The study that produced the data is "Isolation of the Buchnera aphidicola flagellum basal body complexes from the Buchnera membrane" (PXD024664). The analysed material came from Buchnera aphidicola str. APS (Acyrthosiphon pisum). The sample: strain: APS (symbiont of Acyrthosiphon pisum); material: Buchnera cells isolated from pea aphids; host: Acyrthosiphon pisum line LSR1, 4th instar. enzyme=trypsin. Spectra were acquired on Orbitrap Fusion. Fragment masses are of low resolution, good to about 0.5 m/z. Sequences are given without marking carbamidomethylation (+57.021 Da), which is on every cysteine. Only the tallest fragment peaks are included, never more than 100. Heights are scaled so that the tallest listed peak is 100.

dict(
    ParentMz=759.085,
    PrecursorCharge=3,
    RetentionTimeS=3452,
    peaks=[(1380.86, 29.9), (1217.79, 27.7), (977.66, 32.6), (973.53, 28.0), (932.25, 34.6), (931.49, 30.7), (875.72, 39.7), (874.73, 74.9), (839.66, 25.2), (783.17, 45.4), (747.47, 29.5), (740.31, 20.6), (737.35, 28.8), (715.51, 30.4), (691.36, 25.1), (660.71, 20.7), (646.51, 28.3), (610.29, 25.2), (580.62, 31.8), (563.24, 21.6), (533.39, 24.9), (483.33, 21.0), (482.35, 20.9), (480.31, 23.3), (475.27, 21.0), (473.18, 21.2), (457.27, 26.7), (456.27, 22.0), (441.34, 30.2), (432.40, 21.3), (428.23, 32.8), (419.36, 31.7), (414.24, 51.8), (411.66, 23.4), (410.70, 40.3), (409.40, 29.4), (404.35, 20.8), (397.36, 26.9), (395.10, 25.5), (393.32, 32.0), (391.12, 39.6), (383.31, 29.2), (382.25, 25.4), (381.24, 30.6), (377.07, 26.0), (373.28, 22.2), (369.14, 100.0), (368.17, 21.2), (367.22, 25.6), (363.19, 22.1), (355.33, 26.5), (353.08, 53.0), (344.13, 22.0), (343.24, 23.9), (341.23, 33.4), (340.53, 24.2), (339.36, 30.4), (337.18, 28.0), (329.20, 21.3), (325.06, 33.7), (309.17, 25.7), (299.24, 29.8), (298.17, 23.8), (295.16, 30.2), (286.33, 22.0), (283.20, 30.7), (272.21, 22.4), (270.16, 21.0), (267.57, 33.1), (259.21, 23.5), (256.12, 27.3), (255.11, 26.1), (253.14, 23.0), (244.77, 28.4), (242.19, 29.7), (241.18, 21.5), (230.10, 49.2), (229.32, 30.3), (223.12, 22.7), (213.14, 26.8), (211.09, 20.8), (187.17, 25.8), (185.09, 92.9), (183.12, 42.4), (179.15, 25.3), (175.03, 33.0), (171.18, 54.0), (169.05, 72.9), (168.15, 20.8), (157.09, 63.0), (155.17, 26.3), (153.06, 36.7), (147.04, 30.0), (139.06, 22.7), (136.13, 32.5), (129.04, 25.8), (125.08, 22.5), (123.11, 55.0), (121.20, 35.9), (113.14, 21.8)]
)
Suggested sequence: IATQIALALYDEVLDLEKEK (prob. 99%)
Chemical formula: C103H171N23O34; Monoisotopic mass: 2274.2359 Da; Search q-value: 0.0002; Protein: 5-methyltetrahydropteroyltriglutamate--homocysteine methyltransferase (metE, P57142); Protein positions: 571-590; Measured neutral mass: 2274.233 Da; Stretches of unproven order: I1-A2, I5-A6, D11-E12, V13-L14, K18-E19
Interpreted peaks: 147.04 y_1, 404.35 y_3, 533.39 y_4, 646.51 y_5, 381.24 y_6²⁺, 973.53 y_8, 1217.79 y_10, 1380.86 y_11, 747.47 y_12²⁺, 783.17 y_13²⁺, 839.66 y_14²⁺, 931.49 y_16²⁺, 185.09 b_2, 286.33 b_3, 414.24 b_4, 129.04 y_1-H2O, 259.21 y_2-NH3, 157.09 a_2, 874.73 y_7 or y_15²⁺, 136.13 imm Y